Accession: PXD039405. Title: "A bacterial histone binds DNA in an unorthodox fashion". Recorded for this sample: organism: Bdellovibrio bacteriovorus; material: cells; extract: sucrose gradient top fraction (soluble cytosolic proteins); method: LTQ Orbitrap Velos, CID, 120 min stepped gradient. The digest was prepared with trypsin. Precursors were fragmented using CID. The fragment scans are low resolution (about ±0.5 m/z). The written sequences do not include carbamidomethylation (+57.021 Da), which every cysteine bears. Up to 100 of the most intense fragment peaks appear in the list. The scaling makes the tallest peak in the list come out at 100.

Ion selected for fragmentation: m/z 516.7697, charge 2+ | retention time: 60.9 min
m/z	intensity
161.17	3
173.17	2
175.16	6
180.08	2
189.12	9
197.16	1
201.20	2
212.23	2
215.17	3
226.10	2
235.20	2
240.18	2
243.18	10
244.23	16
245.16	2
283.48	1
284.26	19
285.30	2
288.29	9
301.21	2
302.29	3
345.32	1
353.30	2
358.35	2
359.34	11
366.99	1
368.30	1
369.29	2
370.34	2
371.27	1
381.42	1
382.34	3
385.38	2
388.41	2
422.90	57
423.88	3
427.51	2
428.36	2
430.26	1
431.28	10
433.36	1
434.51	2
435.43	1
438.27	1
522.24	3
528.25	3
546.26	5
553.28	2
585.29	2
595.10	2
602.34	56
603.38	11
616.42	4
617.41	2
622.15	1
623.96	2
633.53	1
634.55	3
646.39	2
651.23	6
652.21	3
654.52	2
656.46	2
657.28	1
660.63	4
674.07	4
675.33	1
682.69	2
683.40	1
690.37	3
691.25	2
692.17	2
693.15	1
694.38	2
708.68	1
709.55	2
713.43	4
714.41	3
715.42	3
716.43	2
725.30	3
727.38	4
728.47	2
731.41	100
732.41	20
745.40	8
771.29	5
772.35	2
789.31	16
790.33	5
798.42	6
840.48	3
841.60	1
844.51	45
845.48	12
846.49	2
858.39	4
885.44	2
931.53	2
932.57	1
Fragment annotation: y1 = 175.16; y2 = 288.29; y3 = 359.34; y4++ = 244.23; y5 = 602.34; y6 = 731.41; y7 = 844.51; y7++ = 422.90; y8 = 931.53; b2 = 189.12; b3 = 302.29; b4 = 431.28; b5 = 546.26; b7 = 745.40; b8 = 858.39; y6-H2O = 713.43; b3-H2O = 284.26; b5-H2O = 528.25; b7-H2O = 727.38; b8-H2O = 840.48; a2 = 161.17; y5 13C = 603.38; b7-H2O 13C = 728.47; y6 13C = 732.41; b8-H2O 13C = 841.60; y7 13C = 845.48; y8 13C = 932.57
Candidate sequences:
#1 TSIEDQALR (confidence 99%)
Modifications: none; Calculated monoisotopic mass: 1031.5247 Da; Precursor mass error: +0.1 ppm; Cleavages seen: 8 of 8; Source protein: Cytochrome c domain-containing protein (B9G79_13990, A0A1Z3NAV9); Species: Bdellovibrio bacteriovorus; Measured neutral mass: 1031.525 Da